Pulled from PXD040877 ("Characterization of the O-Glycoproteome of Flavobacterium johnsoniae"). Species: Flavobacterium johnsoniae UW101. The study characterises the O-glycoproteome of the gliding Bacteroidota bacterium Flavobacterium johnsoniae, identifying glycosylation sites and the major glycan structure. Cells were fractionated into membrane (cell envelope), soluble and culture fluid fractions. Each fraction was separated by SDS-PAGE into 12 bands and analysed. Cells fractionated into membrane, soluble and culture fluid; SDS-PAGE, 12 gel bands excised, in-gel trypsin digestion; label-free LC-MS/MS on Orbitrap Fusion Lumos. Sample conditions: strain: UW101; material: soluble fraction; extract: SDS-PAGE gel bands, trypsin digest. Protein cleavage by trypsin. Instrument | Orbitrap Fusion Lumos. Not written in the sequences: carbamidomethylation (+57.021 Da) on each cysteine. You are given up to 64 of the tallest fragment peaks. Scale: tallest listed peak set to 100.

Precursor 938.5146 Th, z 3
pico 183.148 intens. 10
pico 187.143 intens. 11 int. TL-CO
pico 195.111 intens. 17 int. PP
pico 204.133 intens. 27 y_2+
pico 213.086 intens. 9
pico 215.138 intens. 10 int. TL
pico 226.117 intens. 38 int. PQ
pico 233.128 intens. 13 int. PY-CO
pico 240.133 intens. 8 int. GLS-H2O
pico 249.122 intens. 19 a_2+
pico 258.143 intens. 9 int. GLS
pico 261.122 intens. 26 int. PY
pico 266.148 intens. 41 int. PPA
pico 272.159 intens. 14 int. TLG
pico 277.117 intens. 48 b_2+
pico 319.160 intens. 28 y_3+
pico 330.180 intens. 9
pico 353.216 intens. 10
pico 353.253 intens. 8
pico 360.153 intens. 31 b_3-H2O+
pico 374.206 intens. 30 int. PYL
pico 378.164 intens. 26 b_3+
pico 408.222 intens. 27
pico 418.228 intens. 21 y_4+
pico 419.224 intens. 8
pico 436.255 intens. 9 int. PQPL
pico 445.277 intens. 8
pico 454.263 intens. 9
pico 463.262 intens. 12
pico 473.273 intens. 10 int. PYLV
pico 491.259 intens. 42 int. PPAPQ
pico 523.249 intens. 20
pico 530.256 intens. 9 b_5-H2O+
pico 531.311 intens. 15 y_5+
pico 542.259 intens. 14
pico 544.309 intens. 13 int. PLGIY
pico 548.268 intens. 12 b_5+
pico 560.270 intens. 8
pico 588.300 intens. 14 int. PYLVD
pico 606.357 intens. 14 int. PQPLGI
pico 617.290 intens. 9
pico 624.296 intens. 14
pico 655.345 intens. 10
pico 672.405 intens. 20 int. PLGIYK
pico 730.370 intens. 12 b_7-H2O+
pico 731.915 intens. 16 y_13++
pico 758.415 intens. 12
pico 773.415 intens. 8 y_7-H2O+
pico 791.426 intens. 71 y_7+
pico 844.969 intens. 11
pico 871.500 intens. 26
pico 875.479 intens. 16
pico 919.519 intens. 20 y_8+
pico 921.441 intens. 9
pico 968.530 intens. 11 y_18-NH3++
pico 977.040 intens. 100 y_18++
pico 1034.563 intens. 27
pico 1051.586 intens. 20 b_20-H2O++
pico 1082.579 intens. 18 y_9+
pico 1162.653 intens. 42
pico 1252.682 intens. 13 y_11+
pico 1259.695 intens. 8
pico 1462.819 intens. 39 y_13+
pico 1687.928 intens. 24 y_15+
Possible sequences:
- FETLGLSLPPAPQPLGIYKPYLVDGK, probability 99%
Precursor mass error: -6.9 ppm
Matched intensity: 74%
Cleavages seen: 14 of 25
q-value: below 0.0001
Source protein: Endoribonuclease L-PSP (Fjoh_0668, A5FM61)
Protein's organism: Flavobacterium johnsoniae
Residues the ladder does not order: F1-E2, L4-G5, L6-L8, P9-A11, P12-Q13, P14-L15, G16-I17, P20-Y21, G25-K26